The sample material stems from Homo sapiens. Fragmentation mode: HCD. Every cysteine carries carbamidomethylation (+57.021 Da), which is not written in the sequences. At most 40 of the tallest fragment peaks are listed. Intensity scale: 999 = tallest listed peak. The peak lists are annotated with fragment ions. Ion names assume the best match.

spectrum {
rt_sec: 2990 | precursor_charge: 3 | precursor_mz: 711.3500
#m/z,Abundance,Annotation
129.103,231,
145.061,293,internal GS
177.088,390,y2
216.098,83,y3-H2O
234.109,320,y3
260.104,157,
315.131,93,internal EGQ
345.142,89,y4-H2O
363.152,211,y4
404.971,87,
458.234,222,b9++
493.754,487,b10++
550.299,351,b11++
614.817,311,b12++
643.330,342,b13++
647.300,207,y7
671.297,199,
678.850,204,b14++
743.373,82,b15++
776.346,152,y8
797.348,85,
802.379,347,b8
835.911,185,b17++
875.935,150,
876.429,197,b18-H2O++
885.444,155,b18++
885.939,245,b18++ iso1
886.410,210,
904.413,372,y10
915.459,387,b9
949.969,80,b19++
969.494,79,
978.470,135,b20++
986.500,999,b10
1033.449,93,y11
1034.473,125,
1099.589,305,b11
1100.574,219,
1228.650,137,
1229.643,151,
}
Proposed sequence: KLAGDMGELALEGAEGQVEGSA
Confidence: 0.90
PTMs: none | Calculated monoisotopic mass: 2131.0103 Da | Explained intensity: 80% | Bond coverage: 12 of 21 | From protein: cAMP-dependent protein kinase inhibitor gamma (PKIG, Q9Y2B9) | Protein positions: 37-58 | Organism: Homo sapiens | Precursor neutral mass: 2131.028 Da